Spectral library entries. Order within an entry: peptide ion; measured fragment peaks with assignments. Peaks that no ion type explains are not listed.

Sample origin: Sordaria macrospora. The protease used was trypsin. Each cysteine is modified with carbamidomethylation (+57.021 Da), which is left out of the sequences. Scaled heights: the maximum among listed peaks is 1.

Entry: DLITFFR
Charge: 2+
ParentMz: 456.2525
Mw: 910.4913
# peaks
74.0599 | 0.01 = imm(T)
86.0966 | 0.67 = imm(L/I)
88.0395 | 0.02 = a1
120.0810 | 0.08 = imm(F)
175.1192 | 0.14 = y1
187.1436 | 0.03 = int. IT-CO
201.1231 | 1.00 = a2
215.1384 | 0.03 = int. IT
221.1273 | 0.02 = int. TF-CO
229.1178 | 0.39 = b2
249.1237 | 0.02 = int. TF
305.1598 | 0.09 = y2-NH3
322.1867 | 0.03 = y2
324.1917 | 0.02 = b3-H2O
452.2261 | 0.02 = y3-NH3
469.2553 | 0.20 = y3
570.3026 | 0.82 = y4
683.3827 | 0.56 = y5
//
Estimated confidence: 99%

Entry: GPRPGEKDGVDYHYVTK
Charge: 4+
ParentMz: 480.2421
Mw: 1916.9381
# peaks
147.1129 | 0.64 = y1
155.0818 | 0.05 = b2
157.0965 | 0.03 = int. GV
173.0549 | 0.06 = int. DG
230.1502 | 0.13 = y2-H2O
235.1439 | 0.08 = int. YV-CO
244.1282 | 0.05 = int. KD
248.1598 | 0.49 = y2
263.1381 | 0.07 = int. YV
272.1236 | 0.09 = int. DGV
294.1557 | 0.04 = b3-NH3
301.1285 | 0.33 = int. YH
311.1813 | 0.37 = b3
347.2295 | 0.18 = y3
352.6958 | 0.06 = b7-H2O^2
387.1506 | 0.07 = int. DGVD
400.1967 | 0.04 = int. HYV
412.2208 | 0.03 = int. PGEK
416.1581 | 0.04 = int. DYH
419.2155 | 0.22 = b8^2
447.7245 | 0.05 = b9^2
463.2247 | 0.12 = y7^2
464.1938 | 0.11 = int. YHY
465.2563 | 0.26 = b5
470.2226 | 0.29 = b13^3
497.2573 | 0.09 = b10^2
510.2922 | 0.55 = y4
541.2714 | 0.15 = y9^2
563.2595 | 0.04 = int. YHYV
566.3051 | 0.35 = a6
577.2731 | 0.04 = b6-NH3
579.2156 | 0.03 = int. DYHY
589.7831 | 0.04 = y10-H2O^2
591.2828 | 0.05 = b16^3
594.2994 | 0.94 = b6
627.2995 | 0.04 = b12-H2O^2
647.3506 | 0.59 = y5
695.8199 | 0.07 = b13-H2O^2
722.3959 | 0.21 = b7
810.4099 | 0.98 = y6
819.4152 | 0.25 = b8-H2O
837.4192 | 0.11 = b8
925.4370 | 0.31 = y7
1090.5212 | 0.22 = b11-H2O
1108.5369 | 0.80 = b11
1196.5557 | 0.24 = y10
1243.6052 | 0.21 = a12
1271.6003 | 0.44 = b12
1380.6628 | 0.17 = a13
1408.6603 | 1.00 = b13
1571.7301 | 0.27 = b14
1753.8235 | 0.16 = b16-H2O
//
Estimated confidence: 99%

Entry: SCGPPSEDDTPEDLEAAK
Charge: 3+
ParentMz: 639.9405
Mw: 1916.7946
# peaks
147.1126 | 0.08 = y1
155.0816 | 0.08 = int. GP
171.1125 | 0.04 = int. TP-CO
189.0869 | 0.05 = int. SE-CO
199.0712 | 0.04 = int. SE-H2O
199.1082 | 0.08 = int. TP
201.1225 | 0.05 = y2-NH3
217.0815 | 0.05 = int. SE
218.1495 | 0.05 = y2
220.0752 | 0.05 = a2
227.1023 | 0.07 = int. PE
231.0616 | 0.02 = int. DD
248.0694 | 0.13 = b2
252.1338 | 0.02 = int. GPP
264.1351 | 0.03 = int. PPS-H2O
282.1430 | 0.03 = int. PPS
289.1856 | 0.09 = y3
305.0905 | 0.05 = b3
332.1083 | 0.04 = int. SED
342.1305 | 0.15 = int. PED
384.1324 | 0.02 = b4-H2O
402.1435 | 0.03 = b4
418.2277 | 0.07 = y4
427.7163 | 0.03 = y8-H2O^2
436.7212 | 0.48 = y8^2
447.1321 | 0.03 = int. SEDD
455.2152 | 0.02 = int. PEDL
487.2470 | 0.02 = y9^2
499.1959 | 0.07 = b5
526.2127 | 0.05 = int. PPSED
544.1842 | 0.05 = int. PSEDD
568.2198 | 0.06 = b6-H2O
584.2577 | 0.10 = int. PEDLE
586.2277 | 0.02 = b6
646.3407 | 0.21 = y6
655.2953 | 0.09 = int. PEDLEA
697.2590 | 0.03 = b7-H2O
715.2686 | 0.06 = b7
757.3679 | 0.02 = y7-H2O
775.3816 | 0.29 = y7
798.3541 | 0.03 = y15-H2O^2
830.2985 | 0.02 = b8
872.4356 | 1.00 = y8
927.3093 | 0.02 = b9-H2O
945.3225 | 0.10 = b9
1070.5011 | 0.02 = y10-H2O
1088.5051 | 0.02 = y10
1401.6008 | 0.02 = y13-H2O
//
Estimated confidence: 99%